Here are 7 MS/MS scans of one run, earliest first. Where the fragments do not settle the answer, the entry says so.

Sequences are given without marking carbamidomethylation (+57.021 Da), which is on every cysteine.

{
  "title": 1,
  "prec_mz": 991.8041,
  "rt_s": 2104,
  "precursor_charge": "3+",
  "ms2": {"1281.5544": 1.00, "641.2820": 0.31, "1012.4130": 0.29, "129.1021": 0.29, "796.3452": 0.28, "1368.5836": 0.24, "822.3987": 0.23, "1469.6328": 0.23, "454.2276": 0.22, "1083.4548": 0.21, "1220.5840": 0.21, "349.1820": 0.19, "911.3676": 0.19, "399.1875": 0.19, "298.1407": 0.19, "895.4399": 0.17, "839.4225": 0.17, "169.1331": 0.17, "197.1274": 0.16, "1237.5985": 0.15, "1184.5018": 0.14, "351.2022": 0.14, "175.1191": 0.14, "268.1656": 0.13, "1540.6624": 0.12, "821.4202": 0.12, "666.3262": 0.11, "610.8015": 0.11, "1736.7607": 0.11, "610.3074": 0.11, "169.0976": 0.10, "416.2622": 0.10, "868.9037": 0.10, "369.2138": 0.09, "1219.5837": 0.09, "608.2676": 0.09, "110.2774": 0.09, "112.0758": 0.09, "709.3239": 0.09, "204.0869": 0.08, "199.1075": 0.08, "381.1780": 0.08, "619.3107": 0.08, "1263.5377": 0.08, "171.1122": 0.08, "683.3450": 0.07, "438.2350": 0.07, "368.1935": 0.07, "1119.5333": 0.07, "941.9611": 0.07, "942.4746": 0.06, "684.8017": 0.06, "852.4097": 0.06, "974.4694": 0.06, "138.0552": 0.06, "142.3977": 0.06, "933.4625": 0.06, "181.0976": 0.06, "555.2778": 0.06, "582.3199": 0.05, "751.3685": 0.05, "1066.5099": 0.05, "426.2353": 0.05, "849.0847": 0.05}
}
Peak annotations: 175.1191 [y1 +R], 349.1820 [y3 +SS], 608.2676 [y6 +SGD], 709.3239 [y7 +T], 796.3452 [y8 +S], 911.3676 [y9 +D], 1012.4130 [y10 +T], 1083.4548 [y11 +A], 1184.5018 [y12 +T], 1281.5544 [y13 +P], 641.2820 [y13^2], 1368.5836 [y14 +S], 684.8017 [y14^2], 1469.6328 [y15 +T], 1540.6624 [y16 +A], 1736.7607 [y18 +PV], 868.9037 [y18^2], 683.3450 [b6], 839.4225 [b7 +K(+27.99)], 1237.5985 [b11], 619.3107 [b11^2], 895.4399 [b17^2], 1263.5377 [y13-H2O], 368.1935 [b3-H2O], 821.4202 [b7-H2O], 822.3987 [b7-NH3], 1119.5333 [b10-NH3], 1219.5837 [b11-H2O], 1220.5840 [b11-NH3], 610.3074 [b11-H2O^2], 610.8015 [b11-NH3^2], 169.0976 [int. PA], 169.1331 [int. PV-CO], 171.1122 [int. VA], 181.0976 [int. TP-H2O], 197.1274 [int. PV], 199.1075 [int. TP], 268.1656 [int. PVA], 298.1407 [int. PAE], 369.2138 [int. TPVA], 399.1875 [int. PAET], 426.2353 [int. EKPA], 454.2276 [int. PAEK(+27.99)]
Best hit: QEKPAEK(+27.99)PAETPVATSPTATDSTSGDSSR
Match probability: 90%
Could also be: nothing close
Explained intensity: 80%
Bonds covered: 16 of 28
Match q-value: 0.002
Protein match: UV excision repair protein RAD23 homolog B (RAD23B, P54727)
Protein's organism: Homo sapiens

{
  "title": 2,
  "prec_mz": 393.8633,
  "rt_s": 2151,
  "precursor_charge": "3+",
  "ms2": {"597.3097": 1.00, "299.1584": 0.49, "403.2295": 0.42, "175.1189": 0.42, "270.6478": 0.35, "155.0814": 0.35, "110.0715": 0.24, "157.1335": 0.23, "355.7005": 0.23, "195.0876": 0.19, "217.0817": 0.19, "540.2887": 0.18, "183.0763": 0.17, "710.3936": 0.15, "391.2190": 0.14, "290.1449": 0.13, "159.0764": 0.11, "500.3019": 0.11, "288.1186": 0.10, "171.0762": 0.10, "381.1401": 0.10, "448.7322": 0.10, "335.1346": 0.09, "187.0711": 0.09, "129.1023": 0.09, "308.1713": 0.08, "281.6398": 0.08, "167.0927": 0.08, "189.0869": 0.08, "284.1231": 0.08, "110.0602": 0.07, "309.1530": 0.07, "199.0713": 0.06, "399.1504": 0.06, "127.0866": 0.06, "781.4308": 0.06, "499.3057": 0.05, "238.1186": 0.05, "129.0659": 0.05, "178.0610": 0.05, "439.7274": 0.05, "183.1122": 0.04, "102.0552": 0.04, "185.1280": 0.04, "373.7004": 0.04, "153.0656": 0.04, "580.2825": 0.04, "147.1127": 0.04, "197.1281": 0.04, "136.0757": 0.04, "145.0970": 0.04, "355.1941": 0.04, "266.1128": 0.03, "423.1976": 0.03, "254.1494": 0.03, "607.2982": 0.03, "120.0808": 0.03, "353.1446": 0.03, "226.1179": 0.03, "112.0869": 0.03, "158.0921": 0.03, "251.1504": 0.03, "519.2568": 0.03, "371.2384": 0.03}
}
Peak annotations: 175.1189 [y1 +R], 290.1449 [y2 +D], 403.2295 [y3 +L], 540.2887 [y4 +H], 270.6478 [y4^2], 597.3097 [y5 +G], 299.1584 [y5^2], 710.3936 [y6 +I], 355.7005 [y6^2], 781.4308 [y7 +A], 391.2190 [y7^2], 448.7322 [y8^2 +D], 284.1231 [b3 +EAT(-18.01)], 399.1504 [b4 +D], 158.0921 [y1-NH3], 580.2825 [y5-NH3], 439.7274 [y8-H2O^2], 183.0763 [b2-H2O], 266.1128 [b3-H2O], 381.1401 [b4-H2O], 102.0552 [a1], 127.0866 [int. AT(-18.01)-CO], 155.0814 [int. AT(-18.01)], 157.1335 [int. AI-CO], 159.0764 [int. DA-CO], 167.0927 [int. GH-CO], 171.0762 [int. T(-18.01)D-CO], 185.1280 [int. AI], 187.0711 [int. DA], 195.0876 [int. GH], 199.0713 [int. T(-18.01)D], 251.1504 [int. HL], 308.1713 [int. IGH], 423.1976 [int. GHLD], 110.0715 [H immonium], 112.0869 [R-NH3 immonium]
Best hit: EAT(-18.01)DAIGHLDR
Match probability: 35%
Could also be: E(-18.01)ATDAIGHLDR, 30%; EATD(-18.01)AIGHLDR, 20%
Protein match: Interleukin enhancer-binding factor 3 (ILF3, Q12906)
Protein's organism: Homo sapiens

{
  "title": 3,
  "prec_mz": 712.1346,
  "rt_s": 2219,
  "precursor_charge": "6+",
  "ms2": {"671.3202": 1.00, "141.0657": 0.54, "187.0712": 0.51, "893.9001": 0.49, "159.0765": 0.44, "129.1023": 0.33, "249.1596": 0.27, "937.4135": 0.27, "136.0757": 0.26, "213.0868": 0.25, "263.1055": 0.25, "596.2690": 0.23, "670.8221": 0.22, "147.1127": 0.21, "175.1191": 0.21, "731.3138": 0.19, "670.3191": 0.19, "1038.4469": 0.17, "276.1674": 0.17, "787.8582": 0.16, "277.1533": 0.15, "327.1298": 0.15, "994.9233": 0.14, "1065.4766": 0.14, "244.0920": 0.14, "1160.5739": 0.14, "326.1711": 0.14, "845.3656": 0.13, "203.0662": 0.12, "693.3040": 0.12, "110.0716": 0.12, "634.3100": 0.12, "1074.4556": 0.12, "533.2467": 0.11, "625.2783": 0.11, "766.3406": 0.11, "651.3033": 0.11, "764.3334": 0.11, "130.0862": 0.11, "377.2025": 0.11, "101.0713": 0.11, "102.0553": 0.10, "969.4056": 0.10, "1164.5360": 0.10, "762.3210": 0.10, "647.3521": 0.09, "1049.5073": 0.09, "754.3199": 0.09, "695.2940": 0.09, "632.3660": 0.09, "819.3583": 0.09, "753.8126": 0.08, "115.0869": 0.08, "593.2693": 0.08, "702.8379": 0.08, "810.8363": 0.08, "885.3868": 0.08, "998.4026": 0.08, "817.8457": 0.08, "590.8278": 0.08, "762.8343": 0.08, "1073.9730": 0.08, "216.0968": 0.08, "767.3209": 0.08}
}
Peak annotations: 147.1127 [y1 +K], 377.2025 [y3 +TE], 634.3100 [y5 +QE], 1049.5073 [y9], 1164.5360 [y10 +D], 651.3033 [y11^2 +H], 731.3138 [y12^2 +C], 787.8582 [y13^2 +I], 845.3656 [y14^2 +D], 893.9001 [y15^2 +P], 596.2690 [y15^3], 937.4135 [y16^2 +S], 625.2783 [y16^3], 994.9233 [y17^2 +D], 1038.4469 [y18^2 +S], 1073.9730 [y19^2 +A], 187.0712 [b2 +AD], 244.0920 [b3 +G], 129.1023 [y1-H2O], 130.0862 [y1-NH3], 885.3868 [y15-NH3^2], 159.0765 [a2], 216.0968 [a3], 326.1711 [int. PDI], 327.1298 [int. NPD], 101.0713 [Q immonium], 102.0553 [E immonium], 110.0716 [H immonium]
Best hit: ADGENPDILTHCEHDSNSQASDSPDICHDSEAKQETEK isolated at M+1
Match probability: 70%
Could also be: ADGEN(+0.98)PDILTHCEHDSNSQASDSPDICHDSEAKQETEK, 10%; ADGENPDILTHCEHDSN(+0.98)SQASDSPDICHDSEAKQETEK, 10%
Protein match: Protein prune homolog 2 (PRUNE2, Q8WUY3)
Protein's organism: Homo sapiens

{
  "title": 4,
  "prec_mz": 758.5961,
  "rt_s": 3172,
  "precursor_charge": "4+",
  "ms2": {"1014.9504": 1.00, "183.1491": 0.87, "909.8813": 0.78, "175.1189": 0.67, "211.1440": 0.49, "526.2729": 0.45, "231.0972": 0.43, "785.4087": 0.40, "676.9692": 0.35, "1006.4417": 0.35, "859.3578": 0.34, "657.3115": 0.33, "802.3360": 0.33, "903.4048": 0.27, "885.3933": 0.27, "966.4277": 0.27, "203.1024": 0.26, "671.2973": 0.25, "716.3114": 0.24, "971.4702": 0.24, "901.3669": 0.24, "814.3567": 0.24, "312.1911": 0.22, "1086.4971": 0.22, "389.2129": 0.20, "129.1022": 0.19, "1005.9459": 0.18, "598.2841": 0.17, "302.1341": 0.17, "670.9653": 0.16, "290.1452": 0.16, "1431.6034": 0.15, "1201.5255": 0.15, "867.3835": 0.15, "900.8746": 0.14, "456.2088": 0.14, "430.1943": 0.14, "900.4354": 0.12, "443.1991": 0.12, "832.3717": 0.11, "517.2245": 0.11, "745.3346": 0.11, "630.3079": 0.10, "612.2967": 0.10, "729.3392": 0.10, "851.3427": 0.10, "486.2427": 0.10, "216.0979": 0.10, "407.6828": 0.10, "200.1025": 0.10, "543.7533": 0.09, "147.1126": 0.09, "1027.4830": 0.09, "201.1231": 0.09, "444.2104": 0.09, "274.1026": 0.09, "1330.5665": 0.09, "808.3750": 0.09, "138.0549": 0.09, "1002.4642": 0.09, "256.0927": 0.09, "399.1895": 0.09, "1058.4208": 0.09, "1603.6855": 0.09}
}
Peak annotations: 175.1189 [y1 +R], 290.1452 [y2 +D], 389.2129 [y3 +V], 526.2729 [y4 +H], 657.3115 [y5 +M], 785.4087 [y6 +K], 900.4354 [y7 +D], 971.4702 [y8 +A], 486.2427 [y8^2], 1086.4971 [y9 +D], 543.7533 [y9^2], 1201.5255 [y10 +D], 1330.5665 [y11 +E], 1431.6034 [y12 +T], 716.3114 [y12^2], 802.3360 [y14^2 +GD], 859.3578 [y15^2 +N], 909.8813 [y16^2 +T], 966.4277 [y17^2 +L], 1014.9504 [y18^2 +P], 676.9692 [y18^3], 231.0972 [b2 +TE], 302.1341 [b3 +A], 430.1943 [b4 +Q], 517.2245 [b5 +S], 630.3079 [b6 +L], 745.3346 [b7 +D], 832.3717 [b8 +S], 903.4048 [b9 +A], 1002.4642 [b10 +V], 900.8746 [y16-H2O^2], 901.3669 [y16-NH3^2], 1005.9459 [y18-H2O^2], 1006.4417 [y18-NH3^2], 612.2967 [b6-H2O], 814.3567 [b8-H2O], 885.3933 [b9-H2O], 203.1024 [a2], 183.1491 [int. PL-CO], 200.1025 [int. AQ], 201.1231 [int. SL], 211.1440 [int. PL], 216.0979 [int. QS], 256.0927 [int. DSA-H2O], 274.1026 [int. DSA], 312.1911 [int. PLT], 444.2104 [int. QSLD], 598.2841 [int. PLTNGD]
Best hit: TEAQSLDSAVPLTNGDTEDDADKMHVDR isolated at M+1
Match probability: 99%
Could also be: nothing close
Explained intensity: 86%
Bonds covered: 25 of 27
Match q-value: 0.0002
Protein match: Ankyrin repeat domain-containing protein 10 (ANKRD10, Q9NXR5)
Protein's organism: Homo sapiens

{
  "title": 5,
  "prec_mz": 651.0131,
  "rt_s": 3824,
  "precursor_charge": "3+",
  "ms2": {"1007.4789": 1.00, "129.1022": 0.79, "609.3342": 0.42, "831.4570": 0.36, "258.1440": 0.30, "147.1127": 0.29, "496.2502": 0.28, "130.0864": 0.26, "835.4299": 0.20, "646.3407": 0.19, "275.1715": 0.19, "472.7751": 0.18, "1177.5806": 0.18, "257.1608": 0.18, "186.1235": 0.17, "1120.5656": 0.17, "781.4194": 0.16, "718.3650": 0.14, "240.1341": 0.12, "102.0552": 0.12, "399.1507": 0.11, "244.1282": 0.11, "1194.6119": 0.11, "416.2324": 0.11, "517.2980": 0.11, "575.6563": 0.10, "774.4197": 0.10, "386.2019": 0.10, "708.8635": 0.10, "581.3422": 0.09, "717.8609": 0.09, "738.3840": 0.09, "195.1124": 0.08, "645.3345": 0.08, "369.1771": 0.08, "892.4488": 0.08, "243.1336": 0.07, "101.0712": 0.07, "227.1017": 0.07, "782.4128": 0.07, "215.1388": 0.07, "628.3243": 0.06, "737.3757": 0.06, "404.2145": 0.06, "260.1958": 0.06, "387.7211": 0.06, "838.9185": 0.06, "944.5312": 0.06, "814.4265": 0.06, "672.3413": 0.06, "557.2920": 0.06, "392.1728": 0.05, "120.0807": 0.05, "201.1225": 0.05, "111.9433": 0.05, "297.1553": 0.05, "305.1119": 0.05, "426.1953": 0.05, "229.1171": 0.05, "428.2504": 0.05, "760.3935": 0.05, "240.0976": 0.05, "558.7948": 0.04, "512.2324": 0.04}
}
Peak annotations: 147.1127 [y1 +K], 275.1715 [y2 +Q], 404.2145 [y3 +E], 517.2980 [y4 +I], 646.3407 [y5 +E], 387.7211 [y6^2 +K], 831.4570 [y7 +G], 416.2324 [y7^2], 944.5312 [y8 +L], 472.7751 [y8^2], 558.7948 [y10^2 +GD], 575.6563 [y15^3], 496.2502 [b4], 609.3342 [b5 +L], 835.4299 [b7 +PE], 892.4488 [b8 +G], 1007.4789 [b9 +D], 1120.5656 [b10 +L], 1177.5806 [b11 +G], 717.8609 [b13^2 +KE], 838.9185 [b15^2 +IE], 129.1022 [y1-H2O], 130.0864 [y1-NH3], 257.1608 [y2-H2O], 258.1440 [y2-NH3], 386.2019 [y3-H2O], 628.3243 [y5-H2O], 814.4265 [y7-NH3], 708.8635 [b13-H2O^2], 102.0552 [a1], 581.3422 [a5], 645.3345 [p-NH3^3], 186.1235 [int. GK], 201.1225 [int. DL-CO], 215.1388 [int. EI-CO], 227.1017 [int. PE], 229.1171 [int. DL], 243.1336 [int. EI], 399.1507 [int. PEGD], 428.2504 [int. LGKE], 512.2324 [int. PEGDL], 101.0712 [Q immonium], 718.3650 [b13^2 isotope]
Best hit: ED(-18.01)LRLPEGDLGKEIEQK
Match probability: 55%
Could also be: E(-18.01)DLRLPEGDLGKEIEQK, 25%; EDLRLPE(-18.01)GDLGKEIEQK, 5%

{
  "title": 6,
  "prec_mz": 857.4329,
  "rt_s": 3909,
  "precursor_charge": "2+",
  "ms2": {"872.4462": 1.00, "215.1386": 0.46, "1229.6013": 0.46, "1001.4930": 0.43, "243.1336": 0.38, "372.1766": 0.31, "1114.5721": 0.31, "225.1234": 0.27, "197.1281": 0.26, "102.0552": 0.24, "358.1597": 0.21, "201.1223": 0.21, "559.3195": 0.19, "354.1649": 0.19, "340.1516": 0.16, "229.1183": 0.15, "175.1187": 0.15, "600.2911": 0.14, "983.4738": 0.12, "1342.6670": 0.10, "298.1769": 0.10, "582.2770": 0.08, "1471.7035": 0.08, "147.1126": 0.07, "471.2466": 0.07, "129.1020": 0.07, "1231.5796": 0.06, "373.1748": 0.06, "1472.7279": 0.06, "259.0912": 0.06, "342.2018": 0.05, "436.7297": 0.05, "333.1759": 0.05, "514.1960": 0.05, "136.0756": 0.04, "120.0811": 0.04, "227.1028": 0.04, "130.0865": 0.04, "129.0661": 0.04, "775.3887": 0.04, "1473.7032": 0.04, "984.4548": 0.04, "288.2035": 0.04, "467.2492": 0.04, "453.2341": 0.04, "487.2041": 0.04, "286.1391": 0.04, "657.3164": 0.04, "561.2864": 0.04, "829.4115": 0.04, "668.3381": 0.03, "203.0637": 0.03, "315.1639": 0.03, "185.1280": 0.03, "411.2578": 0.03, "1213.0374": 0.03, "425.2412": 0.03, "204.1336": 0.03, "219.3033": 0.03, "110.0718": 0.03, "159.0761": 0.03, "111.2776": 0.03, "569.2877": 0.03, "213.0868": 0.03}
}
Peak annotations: 175.1187 [y1 +R], 559.3195 [y4 +K(+27.99)VE], 775.3887 [y6 +TD], 872.4462 [y7 +P], 436.7297 [y7^2], 1001.4930 [y8 +E], 1114.5721 [y9 +I], 1229.6013 [y10 +D], 243.1336 [b2 +EI], 372.1766 [b3 +E], 600.2911 [b5 +ID], 657.3164 [y5-NH3], 983.4738 [y8-H2O], 984.4548 [y8-NH3], 225.1234 [b2-H2O], 354.1649 [b3-H2O], 467.2492 [b4-H2O], 582.2770 [b5-H2O], 102.0552 [a1], 215.1386 [a2], 201.1223 [int. ID-CO], 227.1028 [int. EP], 229.1183 [int. ID], 340.1516 [int. EID-H2O], 342.2018 [int. IDI], 358.1597 [int. EID], 471.2466 [int. IEID]
Best hit: EIEIDIEPTDK(+27.99)VER
Match probability: 90%
Could also be: nothing close
Explained intensity: 75%
Bonds covered: 9 of 13
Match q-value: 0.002
Protein match: Ubiquitin-like protein NEDD8 (NEDD8, Q15843)
Protein's organism: Homo sapiens

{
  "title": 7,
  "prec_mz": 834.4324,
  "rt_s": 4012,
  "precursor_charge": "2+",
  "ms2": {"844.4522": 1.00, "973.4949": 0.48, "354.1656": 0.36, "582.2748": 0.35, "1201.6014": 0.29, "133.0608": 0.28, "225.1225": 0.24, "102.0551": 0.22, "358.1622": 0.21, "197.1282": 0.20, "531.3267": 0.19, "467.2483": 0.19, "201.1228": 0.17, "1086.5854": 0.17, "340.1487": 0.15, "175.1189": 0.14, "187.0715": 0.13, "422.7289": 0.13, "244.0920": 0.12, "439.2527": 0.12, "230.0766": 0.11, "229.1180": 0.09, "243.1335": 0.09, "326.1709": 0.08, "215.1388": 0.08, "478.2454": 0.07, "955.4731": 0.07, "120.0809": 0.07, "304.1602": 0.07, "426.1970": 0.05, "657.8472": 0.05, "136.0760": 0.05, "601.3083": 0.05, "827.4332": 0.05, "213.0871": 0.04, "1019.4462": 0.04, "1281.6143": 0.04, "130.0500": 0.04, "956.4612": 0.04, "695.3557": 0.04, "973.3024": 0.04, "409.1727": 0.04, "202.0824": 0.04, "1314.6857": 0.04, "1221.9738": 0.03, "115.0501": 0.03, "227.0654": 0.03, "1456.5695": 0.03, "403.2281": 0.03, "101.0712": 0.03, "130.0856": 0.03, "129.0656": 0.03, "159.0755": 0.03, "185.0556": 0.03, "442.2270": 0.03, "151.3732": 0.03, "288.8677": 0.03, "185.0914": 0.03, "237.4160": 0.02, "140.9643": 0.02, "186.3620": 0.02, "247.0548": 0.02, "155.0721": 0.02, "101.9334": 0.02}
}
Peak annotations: 175.1189 [y1 +R], 304.1602 [y2 +E], 403.2281 [y3 +V], 531.3267 [y4 +K], 844.4522 [y7 +PTD], 422.7289 [y7^2], 973.4949 [y8 +E], 1086.5854 [y9 +I], 1201.6014 [y10 +D], 601.3083 [y10^2], 1314.6857 [y11 +I], 657.8472 [y11^2], 243.1335 [b2 +EI], 354.1656 [b3 +E(-18.01)], 467.2483 [b4 +I], 582.2748 [b5 +D], 695.3557 [b6 +I], 827.4332 [y7-NH3], 955.4731 [y8-H2O], 956.4612 [y8-NH3], 478.2454 [y8-H2O^2], 225.1225 [b2-H2O], 102.0551 [a1], 215.1388 [a2], 326.1709 [a3], 439.2527 [a4], 201.1228 [int. ID-CO], 229.1180 [int. ID], 340.1487 [int. E(-18.01)ID], 358.1622 [int. DIE], 442.2270 [int. PTDK]
Best hit: EIE(-18.01)IDIEPTDKVER
Match probability: 85%
Could also be: nothing close
Explained intensity: 75%
Bonds covered: 10 of 13
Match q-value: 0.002
Protein match: Ubiquitin-like protein NEDD8 (NEDD8, Q15843)
Protein's organism: Homo sapiens

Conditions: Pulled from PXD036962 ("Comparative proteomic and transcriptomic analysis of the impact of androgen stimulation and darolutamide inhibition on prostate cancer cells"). Sample from Homo sapiens. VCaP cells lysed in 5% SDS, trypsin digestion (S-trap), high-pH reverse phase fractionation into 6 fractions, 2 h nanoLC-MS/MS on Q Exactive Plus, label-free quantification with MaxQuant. The digest was prepared with trypsin. For these measurements the instrument was Q Exactive Plus and fragmentation was done by HCD.